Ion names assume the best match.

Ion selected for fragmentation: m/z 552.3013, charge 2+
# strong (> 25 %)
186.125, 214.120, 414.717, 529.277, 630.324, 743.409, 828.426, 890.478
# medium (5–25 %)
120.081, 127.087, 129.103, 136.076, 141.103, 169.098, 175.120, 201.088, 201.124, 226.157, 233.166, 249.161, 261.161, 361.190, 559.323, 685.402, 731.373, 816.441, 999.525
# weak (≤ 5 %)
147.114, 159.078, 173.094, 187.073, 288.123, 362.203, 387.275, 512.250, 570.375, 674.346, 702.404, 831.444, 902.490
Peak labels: {"F immonium": 120.08, "y1+": 175.12, "a2+": 186.13, "b2+": 214.12, "int FL-CO": 233.17, "int FL": 261.16, "b3+": 361.19, "y4-NH3+": 512.25, "y4+": 529.28, "y5+": 630.32, "y6+": 743.41, "y7+": 890.48}
Rank 1: NVFLTPQER (very strong)
Molecular formula: C49H78N14O15 | Error: +9.9 ppm | Explained intensity: 57% | Cleavages seen: 5 of 8 | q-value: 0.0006 | Protein match: Pantothenate synthetase (panC, A0A8S0W6K1) | Species: Acididesulfobacillus acetoxydans | Precursor neutral mass: 1102.588 Da
Looks chimeric with: IYPGDGDLVR [z=2] - y3+ 387.28, y5+ 559.32, y6+ 674.35, y7+ 731.37, y8+ 828.43

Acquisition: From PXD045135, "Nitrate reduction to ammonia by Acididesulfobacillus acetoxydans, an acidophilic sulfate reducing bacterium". Sample origin: Acididesulfobacillus acetoxydans. Experimental condition: strain: DSM 29876; material: cells; medium: anoxic basal medium with glycerol and yeast extract; time: mid-exponential phase; treatment: nitrate as electron acceptor (20 mM nitrate). The protease used was trypsin. Acquired on Orbitrap Exploris 480 with HCD.